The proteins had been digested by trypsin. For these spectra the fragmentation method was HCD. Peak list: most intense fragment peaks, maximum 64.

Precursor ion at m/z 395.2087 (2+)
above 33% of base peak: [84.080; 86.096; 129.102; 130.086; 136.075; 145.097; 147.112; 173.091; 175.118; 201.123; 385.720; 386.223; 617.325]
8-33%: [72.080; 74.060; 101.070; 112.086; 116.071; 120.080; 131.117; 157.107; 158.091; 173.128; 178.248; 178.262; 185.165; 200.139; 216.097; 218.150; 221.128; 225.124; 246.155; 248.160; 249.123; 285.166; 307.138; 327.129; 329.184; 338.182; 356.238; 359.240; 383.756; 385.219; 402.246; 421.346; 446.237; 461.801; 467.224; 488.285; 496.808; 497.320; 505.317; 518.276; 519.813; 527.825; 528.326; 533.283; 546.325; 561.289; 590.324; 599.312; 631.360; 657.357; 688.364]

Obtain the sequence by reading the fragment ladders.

In neutral form, the 2+ precursor at m/z 395.2087 has a mass of 788.403 Da.

The y ladder begins at 19.018 (water plus a proton) and is read from the C-terminus:
y1 175.118: +156.100 = R
y2 246.155: +71.037 = A
y3 359.240: +113.085 = L/I
y4 488.285: +129.045 = E
y5 617.325: +129.040 = E
y6 688.364: +71.039 = A
MH+ exceeds the last y ion by 101.05, corresponding to T

The peptide matched here is TAEELAR; its mass is calculated as 788.403 Da. Telling L from I takes more than these masses.

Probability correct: 0.99
Annotated peaks:
y1 175.118
y2 246.155
y3 359.240
y4 488.285
y5 617.325
y6 688.364
b2 173.091
y1-18 157.107
y1-17 158.091
y5-18 599.312
a1 74.060
a2 145.097
L/I immonium 86.096
R-17 immonium 112.086